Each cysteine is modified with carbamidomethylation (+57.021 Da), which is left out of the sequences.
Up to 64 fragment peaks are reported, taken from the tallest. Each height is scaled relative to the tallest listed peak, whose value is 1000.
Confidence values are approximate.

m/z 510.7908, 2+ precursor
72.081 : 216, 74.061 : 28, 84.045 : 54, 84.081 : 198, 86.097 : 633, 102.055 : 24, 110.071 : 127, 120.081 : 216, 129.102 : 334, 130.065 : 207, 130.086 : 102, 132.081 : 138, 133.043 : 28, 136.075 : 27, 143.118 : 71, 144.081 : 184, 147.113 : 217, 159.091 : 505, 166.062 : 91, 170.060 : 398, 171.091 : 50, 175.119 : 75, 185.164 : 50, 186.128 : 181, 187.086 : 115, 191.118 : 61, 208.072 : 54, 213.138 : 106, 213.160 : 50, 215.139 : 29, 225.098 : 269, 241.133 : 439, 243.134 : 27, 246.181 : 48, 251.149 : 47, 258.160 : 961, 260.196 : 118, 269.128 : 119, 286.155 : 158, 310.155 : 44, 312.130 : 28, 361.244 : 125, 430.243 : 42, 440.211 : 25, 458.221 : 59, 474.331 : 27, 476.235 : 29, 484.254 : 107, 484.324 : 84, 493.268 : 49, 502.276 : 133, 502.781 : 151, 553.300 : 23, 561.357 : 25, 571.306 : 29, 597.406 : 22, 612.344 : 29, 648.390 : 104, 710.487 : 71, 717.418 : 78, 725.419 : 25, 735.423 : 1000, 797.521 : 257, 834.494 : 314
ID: WVSSSLTLK, firm
Mods: none
Mass error: +1.9 ppm
Intensity explained: 57%
Protein: Basal cell adhesion molecule (BCAM, P50895)
Protein positions: 502-510
Measured neutral mass: 1019.567 Da
Peak identities: 147.113 = y1 +K, 260.196 = y2 +L, 361.244 = y3 +T, 474.331 = y4 +L, 561.357 = y5 +S, 648.390 = y6 +S, 735.423 = y7 +S, 834.494 = y8 +V, 286.155 = b2 +WV, 129.102 = y1-H2O, 130.086 = y1-NH3, 717.418 = y7-H2O, 258.160 = a2, 502.276 = parent-NH3++, 215.139 = int. LT, 72.081 = imm(V), 74.061 = imm(T), 84.081 = imm(K-NH3), 86.097 = imm(L/I), 159.091 = imm(W), 502.781 = parent-NH3++ isotope

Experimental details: The sample under study is from Homo sapiens. Sample details: run type: fraction series; strain: Hep3B; material: cells; health: hepatocellular carcinoma; method: Q Exactive, data-dependent LC-MS/MS; fraction: fraction 14. For these spectra the fragmentation method was HCD.